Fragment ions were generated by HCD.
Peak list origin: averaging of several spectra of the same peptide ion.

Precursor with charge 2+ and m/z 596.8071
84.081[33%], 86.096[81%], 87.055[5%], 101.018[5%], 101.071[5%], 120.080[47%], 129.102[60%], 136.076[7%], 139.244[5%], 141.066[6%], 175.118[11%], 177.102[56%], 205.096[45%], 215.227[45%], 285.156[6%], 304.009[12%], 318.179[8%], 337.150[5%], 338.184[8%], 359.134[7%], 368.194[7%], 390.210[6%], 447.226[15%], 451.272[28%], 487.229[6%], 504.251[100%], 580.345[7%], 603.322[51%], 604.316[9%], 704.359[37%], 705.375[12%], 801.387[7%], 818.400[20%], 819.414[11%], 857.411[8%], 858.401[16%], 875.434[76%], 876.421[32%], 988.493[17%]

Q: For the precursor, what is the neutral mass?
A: Using (m/z − 1.00728) × 2, the mass is 1191.600 Da.

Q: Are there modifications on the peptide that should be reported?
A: No, none to report.

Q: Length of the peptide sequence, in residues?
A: The peptide is 13 residues long.

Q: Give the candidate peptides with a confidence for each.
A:
- GFLGNTVGGGTGR [high]

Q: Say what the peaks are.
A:
504.25: y6
86.10: immonium L/I
875.43: y10
177.10: a2
603.32: y7
120.08: immonium F
205.10: b2
704.36: y8
818.40: y9
988.49: y11
858.40: y10-NH3
447.23: y5
705.38: y8 isotope
819.41: y9 isotope
175.12: y1
604.32: y7 isotope
318.18: b3
857.41: y10-H2O
801.39: y9-NH3
390.21: y4
487.23: y6-NH3
285.16: int LGN
87.06: immonium N